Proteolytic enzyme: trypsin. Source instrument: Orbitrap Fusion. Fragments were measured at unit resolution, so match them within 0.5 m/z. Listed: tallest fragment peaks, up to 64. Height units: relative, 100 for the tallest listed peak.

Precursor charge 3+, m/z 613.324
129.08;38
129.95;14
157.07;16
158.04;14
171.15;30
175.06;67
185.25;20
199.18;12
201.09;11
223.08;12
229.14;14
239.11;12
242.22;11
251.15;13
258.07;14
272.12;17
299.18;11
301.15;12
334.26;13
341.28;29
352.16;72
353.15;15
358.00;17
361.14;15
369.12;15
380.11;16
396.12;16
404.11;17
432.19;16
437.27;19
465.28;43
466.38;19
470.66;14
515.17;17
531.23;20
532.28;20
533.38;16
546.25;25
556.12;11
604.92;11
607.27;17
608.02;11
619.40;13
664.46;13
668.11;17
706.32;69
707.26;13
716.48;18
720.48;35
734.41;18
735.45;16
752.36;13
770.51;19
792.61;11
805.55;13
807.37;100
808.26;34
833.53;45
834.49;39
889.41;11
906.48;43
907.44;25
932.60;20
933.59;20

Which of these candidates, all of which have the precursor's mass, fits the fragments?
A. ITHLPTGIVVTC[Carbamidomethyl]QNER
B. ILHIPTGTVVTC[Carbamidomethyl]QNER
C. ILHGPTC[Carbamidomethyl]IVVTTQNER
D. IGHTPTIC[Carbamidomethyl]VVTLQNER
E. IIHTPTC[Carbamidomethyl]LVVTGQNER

Option: A; peptide: ITHLPTGIVVTC[Carbamidomethyl]QNER. b and y ions matched to peaks: 13 for A, 11 for B, 3 for C, 7 for D and 4 for E.

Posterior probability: 99%
Peaks accounted for: 175.06 -> y(1), 334.26 -> b(3)-H2O, 352.16 -> b(3), 353.15 -> b(3) isotope, 437.27 -> a(4), 465.28 -> b(4), 546.25 -> y(4), 706.32 -> y(5), 707.26 -> y(5) isotope, 720.48 -> b(7), 807.37 -> y(6), 808.26 -> y(6) isotope, 833.53 -> b(8), 889.41 -> y(7)-NH3, 906.48 -> y(7), 907.44 -> y(7) isotope, 932.60 -> b(9)